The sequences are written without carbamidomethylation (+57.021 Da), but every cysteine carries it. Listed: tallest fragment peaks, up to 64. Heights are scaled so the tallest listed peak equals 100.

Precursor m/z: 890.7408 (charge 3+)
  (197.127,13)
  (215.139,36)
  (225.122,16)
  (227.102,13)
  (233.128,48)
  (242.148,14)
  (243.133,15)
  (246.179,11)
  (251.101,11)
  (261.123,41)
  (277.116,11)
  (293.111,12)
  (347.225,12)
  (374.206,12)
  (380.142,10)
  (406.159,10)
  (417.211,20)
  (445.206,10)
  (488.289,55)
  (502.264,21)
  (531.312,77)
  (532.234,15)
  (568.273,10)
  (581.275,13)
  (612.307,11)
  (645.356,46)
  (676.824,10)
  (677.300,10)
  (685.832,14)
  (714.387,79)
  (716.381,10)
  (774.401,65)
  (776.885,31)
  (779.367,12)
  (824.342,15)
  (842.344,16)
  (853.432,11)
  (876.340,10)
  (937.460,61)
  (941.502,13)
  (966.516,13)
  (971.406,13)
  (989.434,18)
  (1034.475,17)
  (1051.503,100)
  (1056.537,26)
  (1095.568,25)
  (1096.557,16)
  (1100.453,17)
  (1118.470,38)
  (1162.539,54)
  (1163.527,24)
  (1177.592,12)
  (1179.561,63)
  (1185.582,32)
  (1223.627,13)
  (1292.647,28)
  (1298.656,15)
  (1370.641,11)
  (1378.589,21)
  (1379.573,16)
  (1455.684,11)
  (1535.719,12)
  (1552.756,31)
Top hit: EIGYSYEFEPYLQNYENPSTVK, probability 0.90
Modified residues: none | Formula: C123H172N26O41 | Theoretical neutral mass: 2669.2173 Da | Share of listed intensity explained: 70% | Cleavages seen: 14 of 21 | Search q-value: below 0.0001 | From protein: Uncharacterized protein (A0A7M7G0T6) | Protein positions: 60-81 | Organism: Nasonia vitripennis | Measured neutral mass: 2669.201 Da | Order not shown by the fragments: E1-I2, G3-E7, P18-S19, V21-K22
Assigned peaks:
* 215.14 = a2
* 225.12 = b2-H2O
* 227.10 = internal EP
* 233.13 = internal PY-CO
* 242.15 = internal LQ
* 243.13 = b2
* 246.18 = y2
* 251.10 = internal YS
* 261.12 = internal PY
* 277.12 = internal EF
* 293.11 = internal YE
* 347.23 = y3
* 374.21 = internal PYL
* 380.14 = internal SYE
* 406.16 = internal EFE
* 445.21 = b4-H2O
* 502.26 = internal PYLQ
* 531.31 = y5
* 532.23 = b5-H2O
* 581.28 = y10-H2O^2
* 645.36 = y6
* 774.40 = y7
* 776.89 = y13^2
* 779.37 = internal PYLQNY
* 824.34 = b7-H2O
* 842.34 = b7
* 937.46 = y8
* 971.41 = b8-H2O
* 989.43 = b8
* 1034.48 = y9-NH3
* 1051.50 = y9
* 1100.45 = b9-H2O
* 1118.47 = b9
* 1162.54 = y10-NH3
* 1179.56 = y10
* 1292.65 = y11
* 1378.59 = b11
* 1455.68 = y12
* 1535.72 = y13-NH3
* 1552.76 = y13

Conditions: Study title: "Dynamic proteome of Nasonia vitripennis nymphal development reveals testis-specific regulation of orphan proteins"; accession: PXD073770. Origin (species): Nasonia vitripennis. Peptides were generated by digestion with trypsin. MS instrument: Q Exactive HF.